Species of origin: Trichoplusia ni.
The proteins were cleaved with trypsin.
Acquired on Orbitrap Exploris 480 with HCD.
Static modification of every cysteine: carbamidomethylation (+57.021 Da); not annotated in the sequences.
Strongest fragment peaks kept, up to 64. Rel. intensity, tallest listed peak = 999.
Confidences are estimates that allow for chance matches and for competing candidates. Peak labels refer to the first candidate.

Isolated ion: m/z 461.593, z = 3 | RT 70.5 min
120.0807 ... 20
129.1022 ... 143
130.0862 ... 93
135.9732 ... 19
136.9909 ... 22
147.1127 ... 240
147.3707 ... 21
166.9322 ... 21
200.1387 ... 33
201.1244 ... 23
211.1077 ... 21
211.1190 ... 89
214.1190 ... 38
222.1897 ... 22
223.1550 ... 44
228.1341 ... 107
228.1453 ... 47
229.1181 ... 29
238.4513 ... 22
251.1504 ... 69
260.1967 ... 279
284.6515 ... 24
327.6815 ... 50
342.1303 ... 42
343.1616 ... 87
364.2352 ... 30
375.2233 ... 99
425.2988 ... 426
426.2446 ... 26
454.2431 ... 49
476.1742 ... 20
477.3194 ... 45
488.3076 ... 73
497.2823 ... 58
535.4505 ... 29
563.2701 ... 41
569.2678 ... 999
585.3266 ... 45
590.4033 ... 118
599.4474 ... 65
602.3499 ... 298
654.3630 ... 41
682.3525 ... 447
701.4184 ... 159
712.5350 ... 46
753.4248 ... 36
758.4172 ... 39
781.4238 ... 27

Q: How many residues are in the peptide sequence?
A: Peptide length = 12 residues.

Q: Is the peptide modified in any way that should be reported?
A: No modification to report.

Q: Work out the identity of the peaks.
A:
ion	m/z
y1	147.1127
y2	260.1967
y3	375.2233
y4	488.3076
y5	602.3499
y6	701.4184
b2	228.1453
b4	454.2431
b5	569.2678
b6	682.3525
b7	781.4238
y1-H2O	129.1022
y1-NH3	130.0862
y5-NH3	585.3266
b2-NH3	211.1190
a4	426.2446
a7	753.4248
int. NL-CO	200.1387
int. DI-CO	201.1244
int. VN	214.1190
int. NL	228.1341
int. DI	229.1181
int. PED	342.1303
int. NLD	343.1616

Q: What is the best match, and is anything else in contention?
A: ARPEDIVNLDLK (99%)